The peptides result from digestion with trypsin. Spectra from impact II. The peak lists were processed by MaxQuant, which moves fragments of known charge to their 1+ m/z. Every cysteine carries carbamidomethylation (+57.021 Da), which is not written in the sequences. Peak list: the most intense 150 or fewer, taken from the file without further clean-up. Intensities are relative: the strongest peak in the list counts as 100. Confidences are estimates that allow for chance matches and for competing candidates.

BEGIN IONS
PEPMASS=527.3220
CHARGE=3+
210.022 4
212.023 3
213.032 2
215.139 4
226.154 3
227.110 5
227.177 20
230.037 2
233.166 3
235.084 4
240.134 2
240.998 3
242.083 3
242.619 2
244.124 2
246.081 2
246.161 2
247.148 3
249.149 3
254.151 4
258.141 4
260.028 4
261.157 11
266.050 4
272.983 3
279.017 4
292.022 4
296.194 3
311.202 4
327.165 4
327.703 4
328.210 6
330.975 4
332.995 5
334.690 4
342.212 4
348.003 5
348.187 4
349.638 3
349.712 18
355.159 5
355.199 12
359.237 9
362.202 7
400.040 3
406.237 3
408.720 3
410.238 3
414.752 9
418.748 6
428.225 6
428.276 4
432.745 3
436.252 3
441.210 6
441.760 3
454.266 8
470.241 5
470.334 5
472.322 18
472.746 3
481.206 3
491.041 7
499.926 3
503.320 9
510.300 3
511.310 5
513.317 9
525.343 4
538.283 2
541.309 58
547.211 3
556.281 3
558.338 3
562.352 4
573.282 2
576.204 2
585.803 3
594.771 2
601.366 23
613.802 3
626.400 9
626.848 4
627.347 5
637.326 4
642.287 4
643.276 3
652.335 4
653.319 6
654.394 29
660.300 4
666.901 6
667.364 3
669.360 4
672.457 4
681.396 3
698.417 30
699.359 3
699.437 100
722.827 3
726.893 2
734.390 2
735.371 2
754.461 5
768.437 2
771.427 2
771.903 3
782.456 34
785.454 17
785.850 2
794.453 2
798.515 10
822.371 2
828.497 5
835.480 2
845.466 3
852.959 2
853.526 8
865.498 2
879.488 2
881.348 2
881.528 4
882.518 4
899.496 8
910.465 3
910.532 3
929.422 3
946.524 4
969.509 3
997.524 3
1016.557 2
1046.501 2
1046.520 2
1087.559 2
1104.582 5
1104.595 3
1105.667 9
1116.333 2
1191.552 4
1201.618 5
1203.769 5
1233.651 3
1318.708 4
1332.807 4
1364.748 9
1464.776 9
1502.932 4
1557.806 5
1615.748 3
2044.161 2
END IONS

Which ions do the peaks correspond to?
y5 (503.320), y7 (699.437), y8 (798.515), y12++ (626.400), b4 (428.225), b5 (541.309), b6 (654.394), b6++ (327.703), b7 (782.456), b8 (881.528), y4-NH3++ (215.139), b8-NH3++ (432.745), a5 (513.317), a7 (754.461), a8 (853.526), PVG internal (254.151), PVGT internal (355.199), PVGTV internal (454.266)

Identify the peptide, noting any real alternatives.
- GRDVLIQVPVGTVVK (firm)

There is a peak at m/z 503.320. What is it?
You are looking at y5 at m/z 503.320, which corresponds to the last 5 residues (GTVVK), charge 1+.